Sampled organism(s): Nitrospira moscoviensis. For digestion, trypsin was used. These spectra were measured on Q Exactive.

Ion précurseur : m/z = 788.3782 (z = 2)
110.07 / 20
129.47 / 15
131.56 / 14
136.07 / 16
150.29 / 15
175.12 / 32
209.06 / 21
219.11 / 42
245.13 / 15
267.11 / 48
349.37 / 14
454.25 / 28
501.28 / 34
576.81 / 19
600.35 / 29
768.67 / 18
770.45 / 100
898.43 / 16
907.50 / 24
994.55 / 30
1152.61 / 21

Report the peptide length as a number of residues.
A total of 15 residues.

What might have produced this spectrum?
YMEGTSHGIVSPAAR [99%]

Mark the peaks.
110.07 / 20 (imm(H))
129.47 / 15 (?)
131.56 / 14 (?)
136.07 / 16 (imm(Y))
150.29 / 15 (?)
175.12 / 32 (y1)
209.06 / 21 (?)
219.11 / 42 (?)
245.13 / 15 (?)
267.11 / 48 (a2)
349.37 / 14 (?)
454.25 / 28 (y9^2+)
501.28 / 34 (y5)
576.81 / 19 (y12^2+)
600.35 / 29 (y6)
768.67 / 18 (?)
770.45 / 100 (y8)
898.43 / 16 (?)
907.50 / 24 (y9)
994.55 / 30 (y10)
1152.61 / 21 (y12)